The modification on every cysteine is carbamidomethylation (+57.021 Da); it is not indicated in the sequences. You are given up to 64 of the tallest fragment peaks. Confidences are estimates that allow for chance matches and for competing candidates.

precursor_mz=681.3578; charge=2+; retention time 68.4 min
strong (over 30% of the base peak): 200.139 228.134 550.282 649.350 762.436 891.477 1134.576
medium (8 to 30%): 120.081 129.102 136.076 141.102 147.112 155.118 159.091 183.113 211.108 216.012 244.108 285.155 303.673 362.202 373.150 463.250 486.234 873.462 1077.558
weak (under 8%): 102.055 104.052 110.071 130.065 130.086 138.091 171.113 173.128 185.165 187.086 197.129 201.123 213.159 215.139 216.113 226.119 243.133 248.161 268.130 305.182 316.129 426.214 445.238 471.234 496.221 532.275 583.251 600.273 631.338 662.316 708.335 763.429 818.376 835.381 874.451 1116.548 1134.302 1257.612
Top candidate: NLGWEIVSTGGTK
Chance of being right: 99%
Other possibilities: -
Modifications: none
Monoisotopic mass: 1360.6987 Da
Precursor error: +1.7 ppm
Share of listed intensity explained: 79%
Cleavages seen: 11 of 12
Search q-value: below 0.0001
Observed mass: 1360.701 Da
Peak labels:
200.139	a2
228.134	b2
1134.576	y11
891.477	y9
550.282	y6
649.350	y7
762.436	y8
285.155	b3
159.091	Imm-W
463.250	y5
1077.558	y10
244.108	int GW
362.202	y4
211.108	b2-NH3
129.102	y1-H2O
373.150	int GWE
486.234	int LGWE
873.462	y9-H2O
147.112	y1
600.273	b5
305.182	y3
316.129	int WE
215.139	int EI-CO
268.130	b3-NH3
216.113	int GW-CO
213.159	int IV
631.338	y7-H2O
171.113	int LG
874.451	y9-NH3
185.165	int IV-CO
583.251	b5-NH3
130.086	y1-NH3
102.055	Imm-E
248.161	y2
243.133	int EI
471.234	b4
532.275	y6-H2O
445.238	y5-H2O

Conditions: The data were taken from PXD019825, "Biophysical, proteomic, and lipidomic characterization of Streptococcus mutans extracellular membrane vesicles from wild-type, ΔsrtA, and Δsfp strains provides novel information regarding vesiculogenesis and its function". The sample material stems from Streptococcus mutans serotype C. The sample: material: cytoplasmic membrane; medium: Terleckyj defined medium; genotype: wild type. The digest was prepared with trypsin. Acquired on Q Exactive HF.